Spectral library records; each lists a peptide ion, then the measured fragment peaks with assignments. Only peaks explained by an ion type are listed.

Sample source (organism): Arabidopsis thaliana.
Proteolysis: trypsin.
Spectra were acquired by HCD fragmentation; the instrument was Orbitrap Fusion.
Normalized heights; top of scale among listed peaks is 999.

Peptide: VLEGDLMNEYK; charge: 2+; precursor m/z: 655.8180
102.055 20 imm(E)
129.102 27 y1-H2O
130.086 26 y1-NH3
136.075 54 imm(Y)
147.113 60 y1
185.165 999 a2
213.160 413 b2
215.139 86 internal LE-CO
243.133 102 internal LE
244.092 45 internal NE
284.088 55 internal EGD-H2O
286.140 39 internal GDL
302.097 41 internal EGD
310.177 105 y2
342.202 39 b3
375.131 42 internal MNE
415.180 28 internal LEGD
421.210 42 y3-H2O
439.220 52 y3
496.245 26 b5-H2O
536.236 44 y4-NH3
553.262 231 y4
684.302 218 y5
797.386 217 y6
912.411 74 y7
952.405 26 y8-NH3
969.434 502 y8
1080.468 141 y9-H2O
1098.475 825 y9
1211.559 114 y10
Chance of being right: 99%

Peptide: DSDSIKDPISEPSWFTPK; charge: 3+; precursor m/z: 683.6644
203.068 259 b2
244.165 295 y2
345.216 270 y3
431.727 703 y7++
761.332 783 b7
765.399 336 y6
766.393 284 y13++
858.387 470 b8
862.444 999 y7
1078.522 278 y9
Chance of being right: 99%